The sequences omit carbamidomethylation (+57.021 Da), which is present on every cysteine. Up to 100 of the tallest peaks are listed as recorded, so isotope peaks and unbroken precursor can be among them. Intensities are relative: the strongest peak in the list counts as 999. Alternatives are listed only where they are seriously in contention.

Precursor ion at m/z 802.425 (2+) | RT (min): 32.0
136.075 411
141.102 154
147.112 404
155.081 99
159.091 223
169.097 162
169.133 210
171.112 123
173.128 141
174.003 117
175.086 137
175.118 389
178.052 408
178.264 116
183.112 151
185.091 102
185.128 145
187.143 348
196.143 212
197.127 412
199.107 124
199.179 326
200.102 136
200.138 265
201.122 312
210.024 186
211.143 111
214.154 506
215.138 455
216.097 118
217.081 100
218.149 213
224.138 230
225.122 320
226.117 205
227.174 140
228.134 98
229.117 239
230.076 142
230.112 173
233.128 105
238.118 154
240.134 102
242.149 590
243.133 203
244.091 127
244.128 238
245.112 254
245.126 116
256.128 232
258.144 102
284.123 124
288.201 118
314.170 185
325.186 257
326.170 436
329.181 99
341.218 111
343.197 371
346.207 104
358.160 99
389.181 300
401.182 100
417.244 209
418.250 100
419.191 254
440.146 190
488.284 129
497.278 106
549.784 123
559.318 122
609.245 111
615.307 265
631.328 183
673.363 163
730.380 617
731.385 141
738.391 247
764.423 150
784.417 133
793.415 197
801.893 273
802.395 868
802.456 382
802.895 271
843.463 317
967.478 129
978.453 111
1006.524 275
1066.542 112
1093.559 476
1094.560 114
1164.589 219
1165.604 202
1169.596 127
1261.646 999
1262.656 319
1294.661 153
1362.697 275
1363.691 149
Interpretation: QLTPASYIGNAAAQAK
Estimated confidence: high
Competing matches: none found
Calculated mass: 1602.8366 Da
Share of listed intensity explained: 55%
Cleavages seen: 15 of 15
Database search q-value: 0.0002
Precursor neutral mass: 1602.835 Da
Order not fixed by the main ion series: none
Explained peaks: y13+ at 1261.65; y8+ at 730.38; b2+ at 242.15; a2+ at 214.15; y11+ at 1093.56; int LT at 215.14; b3-NH3+ at 326.17; int LT-H2O at 197.13; immonium Y at 136.08; y1+ at 147.11; b3+ at 343.20; int LT-CO at 187.14; b2-NH3+ at 225.12; y13+ 13C at 1262.66; y9+ at 843.46; y2-NH3+ at 201.12; y10+ at 1006.52; y14+ at 1362.70; y2-H2O+ at 200.14; b3-H2O+ at 325.19; int PASY at 419.19; y15++ at 738.39; int PAS at 256.13; b2-H2O+ at 224.14; y12+ at 1164.59; y2+ at 218.15; y4+ at 417.24; p-H2O++ at 793.42; y13++ at 631.33; y7+ at 673.36; int PA at 169.10; int PAS-H2O at 238.12; int PA-CO at 141.10; y14+ 13C at 1363.69; y8+ 13C at 731.39; int AQ at 200.10; y5+ at 488.28; b12-H2O+ at 1169.60; int TP at 199.11; int IG at 171.11; y6+ at 559.32; y11+ 13C at 1094.56; y3+ at 346.21; y4+ 13C at 418.25; y3-NH3+ at 329.18

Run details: Cleaved with trypsin. The fragmentation method was HCD, and the measurements were made on Orbitrap Fusion Lumos.